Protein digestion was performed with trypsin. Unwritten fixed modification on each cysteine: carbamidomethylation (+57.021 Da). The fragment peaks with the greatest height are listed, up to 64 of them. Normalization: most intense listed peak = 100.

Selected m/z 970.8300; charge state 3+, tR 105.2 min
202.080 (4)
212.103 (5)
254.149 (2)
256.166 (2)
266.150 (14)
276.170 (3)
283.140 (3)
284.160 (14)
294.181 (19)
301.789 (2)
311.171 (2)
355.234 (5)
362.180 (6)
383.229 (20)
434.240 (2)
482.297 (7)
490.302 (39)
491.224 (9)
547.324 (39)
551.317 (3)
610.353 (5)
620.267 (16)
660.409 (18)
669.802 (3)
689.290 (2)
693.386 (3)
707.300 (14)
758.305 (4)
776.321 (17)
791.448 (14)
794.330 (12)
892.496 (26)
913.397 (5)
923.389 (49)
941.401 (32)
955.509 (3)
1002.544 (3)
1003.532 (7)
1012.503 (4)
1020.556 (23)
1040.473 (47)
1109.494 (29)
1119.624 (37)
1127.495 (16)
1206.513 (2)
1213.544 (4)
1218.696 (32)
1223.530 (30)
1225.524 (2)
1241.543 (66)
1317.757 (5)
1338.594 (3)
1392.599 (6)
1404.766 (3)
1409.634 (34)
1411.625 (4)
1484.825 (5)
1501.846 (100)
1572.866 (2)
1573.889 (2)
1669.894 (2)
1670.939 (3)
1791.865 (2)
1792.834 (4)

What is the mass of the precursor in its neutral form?
2909.468 Da, calculated as (m/z − 1.00728) × 3.

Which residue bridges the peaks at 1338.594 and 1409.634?
Subtraction gives 71.040, which matches the residue mass of alanine (A) (71.037).

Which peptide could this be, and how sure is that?
(pyro)-QLHEESSFVSNPAPSVVVQTMLGPVFK
Assignment confidence: 99%

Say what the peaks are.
{"y14": 1501.846, "b11": 1241.543, "b8-H2O": 923.389, "b9": 1040.473, "y5": 547.324, "y4": 490.302, "y10": 1119.624, "b13": 1409.634, "b8": 941.401, "y11": 1218.696, "b11-H2O": 1223.530, "b10-H2O": 1109.494, "y8": 892.496, "y9": 1020.556, "internal PSVV": 383.229, "y2": 294.181, "y6": 660.409, "b7-H2O": 776.321, "b5": 620.267, "b10": 1127.495, "y7": 791.448, "b6": 707.300, "internal PAP": 266.150, "internal PSV": 284.160, "b7": 794.330, "b4": 491.224, "internal PSVVV": 482.297, "y9-NH3": 1003.532, "b3": 362.180, "b13-NH3": 1392.599, "y12": 1317.757, "internal PSVVVQ": 610.353, "internal NP": 212.103, "y14-NH3": 1484.825, "a11": 1213.544, "b12": 1338.594, "internal NPA": 283.140, "y2-H2O": 276.170, "y9-H2O": 1002.544, "internal PAPSVV": 551.317, "b12^2+": 669.802, "b6-H2O": 689.290, "b17": 1791.865, "internal GPV": 254.149}

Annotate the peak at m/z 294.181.
For m/z 294.181, the assignment is y2: the last 2 residues (FK), charge 1+.

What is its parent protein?
Translation elongation factor IF5A C-terminal domain-containing protein (SMACR_01601, A0A8S8ZZ67), residues 78 to 104.

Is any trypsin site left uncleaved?
Zero.

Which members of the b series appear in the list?
b3, b4, b5, b6, b7, b8, b9, b10, b11, b12, b13 and b17.